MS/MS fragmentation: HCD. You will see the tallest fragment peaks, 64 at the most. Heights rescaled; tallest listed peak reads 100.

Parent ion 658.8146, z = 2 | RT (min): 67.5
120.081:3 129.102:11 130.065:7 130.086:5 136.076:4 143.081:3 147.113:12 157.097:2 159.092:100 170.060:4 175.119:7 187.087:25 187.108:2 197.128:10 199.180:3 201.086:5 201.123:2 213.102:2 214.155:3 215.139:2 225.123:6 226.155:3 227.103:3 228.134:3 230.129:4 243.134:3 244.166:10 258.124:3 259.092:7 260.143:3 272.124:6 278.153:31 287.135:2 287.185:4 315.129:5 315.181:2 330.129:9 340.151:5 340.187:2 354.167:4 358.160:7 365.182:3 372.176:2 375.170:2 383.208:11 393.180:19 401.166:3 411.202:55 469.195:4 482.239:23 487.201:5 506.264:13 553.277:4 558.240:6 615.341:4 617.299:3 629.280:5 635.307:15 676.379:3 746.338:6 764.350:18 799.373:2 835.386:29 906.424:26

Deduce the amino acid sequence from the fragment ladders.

The 2+ precursor at m/z 658.8146 corresponds to a neutral mass of 1315.615 Da.

y series read C-terminus first; origin at water plus a proton (19.018):
y1 147.113: +128.095 = K
y2 278.153: +131.040 = M
y3 393.180: +115.027 = D
y4 506.264: +113.084 = L/I
y5 635.307: +129.043 = E
y6 764.350: +129.043 = E
y7 835.386: +71.036 = A
y8 906.424: +71.038 = A
Final y -> MH+: 410.20 = a gap (residues unknown)

b series read N-terminus first; origin at a proton (1.007):
b? 225.123: +224.116 = a gap (residues unknown)
b? 411.202: +186.079 = W
b? 482.239: +71.037 = A
b? 553.277: +71.038 = A

Putting the steps together: [gap 224.116]WAAEELDMK. This is not a full sequence. I and L are not distinguished.

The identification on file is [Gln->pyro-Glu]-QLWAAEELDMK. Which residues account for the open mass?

224.116 = [Gln->pyro-Glu]-QL (calculated 224.116)
Calculated mass 1315.612 Da; observed 1315.615 Da.

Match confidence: 99%
Marked peaks:
- 129.102: y1-H2O
- 130.086: y1-NH3
- 143.081: int. AA
- 147.113: y1
- 159.092: imm. W
- 197.128: a2
- 201.086: int. AE
- 215.139: int. EL-CO
- 225.123: b2
- 230.129: int. WA-CO
- 243.134: int. EL
- 258.124: int. WA
- 259.092: int. EE
- 260.143: y2-H2O
- 272.124: int. AAE
- 278.153: y2
- 330.129: int. AEE
- 340.151: int. ELD-H2O
- 354.167: int. EEL-H2O
- 358.160: int. ELD
- 372.176: int. EEL
- 375.170: y3-H2O
- 383.208: a3
- 393.180: y3
- 401.166: int. AAEE
- 411.202: b3
- 482.239: b4
- 487.201: int. EELD
- 506.264: y4
- 553.277: b5
- 617.299: y5-H2O
- 635.307: y5
- 746.338: y6-H2O
- 764.350: y6
- 835.386: y7
- 906.424: y8